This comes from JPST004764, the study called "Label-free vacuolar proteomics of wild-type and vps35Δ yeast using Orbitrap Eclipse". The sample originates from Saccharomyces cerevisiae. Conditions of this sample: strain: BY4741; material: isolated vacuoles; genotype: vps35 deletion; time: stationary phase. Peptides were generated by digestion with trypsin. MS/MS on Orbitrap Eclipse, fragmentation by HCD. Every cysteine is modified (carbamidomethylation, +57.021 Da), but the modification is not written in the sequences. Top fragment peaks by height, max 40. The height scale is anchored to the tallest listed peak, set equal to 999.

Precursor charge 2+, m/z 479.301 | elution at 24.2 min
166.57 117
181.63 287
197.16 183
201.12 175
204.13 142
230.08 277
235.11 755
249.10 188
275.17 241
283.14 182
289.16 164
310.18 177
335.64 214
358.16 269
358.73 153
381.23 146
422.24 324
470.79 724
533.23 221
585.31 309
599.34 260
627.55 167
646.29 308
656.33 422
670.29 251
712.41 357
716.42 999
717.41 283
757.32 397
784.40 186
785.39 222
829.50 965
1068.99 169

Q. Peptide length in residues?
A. Peptide length = 8 residues.

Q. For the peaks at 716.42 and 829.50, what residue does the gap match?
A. Gap 113.08: leucine or isoleucine (L/I), residue mass 113.08.

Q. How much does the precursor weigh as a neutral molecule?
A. (m/z − 1.00728) × 2 = 956.587 Da.

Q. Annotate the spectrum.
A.
mz,ion
358.16,int LDE
470.79,parent-NH3(2+)
599.34,b5
712.41,b6
716.42,y6
829.50,y7

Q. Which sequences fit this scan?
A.
  KLDELLVK	0.95

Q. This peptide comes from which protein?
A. Chromatin-remodeling ATPase INO80 (INO80, P53115), residues 1303 to 1310.